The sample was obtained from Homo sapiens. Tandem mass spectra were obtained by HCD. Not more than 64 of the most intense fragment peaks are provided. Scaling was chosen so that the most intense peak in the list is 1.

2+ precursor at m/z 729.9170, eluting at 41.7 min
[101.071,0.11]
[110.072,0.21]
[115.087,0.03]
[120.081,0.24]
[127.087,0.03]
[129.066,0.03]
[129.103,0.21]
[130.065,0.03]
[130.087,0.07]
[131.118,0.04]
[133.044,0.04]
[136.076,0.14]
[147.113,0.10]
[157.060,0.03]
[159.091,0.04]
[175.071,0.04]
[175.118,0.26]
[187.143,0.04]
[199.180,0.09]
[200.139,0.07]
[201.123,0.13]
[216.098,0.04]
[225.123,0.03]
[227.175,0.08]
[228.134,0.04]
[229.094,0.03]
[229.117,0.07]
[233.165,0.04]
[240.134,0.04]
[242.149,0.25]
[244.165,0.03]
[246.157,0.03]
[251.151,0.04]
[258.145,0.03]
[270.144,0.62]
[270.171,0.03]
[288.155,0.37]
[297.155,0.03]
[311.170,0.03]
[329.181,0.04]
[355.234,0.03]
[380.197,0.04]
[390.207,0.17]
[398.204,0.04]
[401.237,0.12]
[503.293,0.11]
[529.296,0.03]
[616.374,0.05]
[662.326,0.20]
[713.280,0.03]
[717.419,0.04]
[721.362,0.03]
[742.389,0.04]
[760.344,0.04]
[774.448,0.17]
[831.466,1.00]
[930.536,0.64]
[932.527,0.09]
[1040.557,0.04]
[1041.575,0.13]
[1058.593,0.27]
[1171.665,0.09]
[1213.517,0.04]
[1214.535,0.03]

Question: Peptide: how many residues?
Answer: The peptide has 15 residues.

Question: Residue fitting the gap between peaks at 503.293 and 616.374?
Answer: The residue mass of leucine or isoleucine (L/I) is 113.084, which matches the gap of 113.081.

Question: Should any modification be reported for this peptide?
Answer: None.

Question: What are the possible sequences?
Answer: SSILQVGGTIIGSAR
Probability: 99%
Runners-up: nothing close

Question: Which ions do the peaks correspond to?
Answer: y1+ (175.118), y2+ (246.157), y4+ (390.207), y5+ (503.293), y6+ (616.374), y7+ (717.419), y8+ (774.448), y9+ (831.466), y10+ (930.536), y11+ (1058.593), y12+ (1171.665), b2+ (175.071), b3+ (288.155), b4+ (401.237), b5+ (529.296), y11-NH3+ (1041.575), b2-H2O+ (157.060), b3-H2O+ (270.144), int(IL-CO) (199.180), int(QV-CO) (200.139), int(SI) (201.123), int(GGT) (216.098), int(IL) (227.175), int(QV) (228.134), int(IGS-H2O) (240.134), int(LQ) (242.149), int(IGS) (258.145), int(GGTI) (329.181), int(ILQ) (355.234), Q immonium (101.071)

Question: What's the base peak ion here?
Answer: The signal at m/z 831.466 corresponds to y9+, namely the last 9 residues (GGTIIGSAR), charge 1+.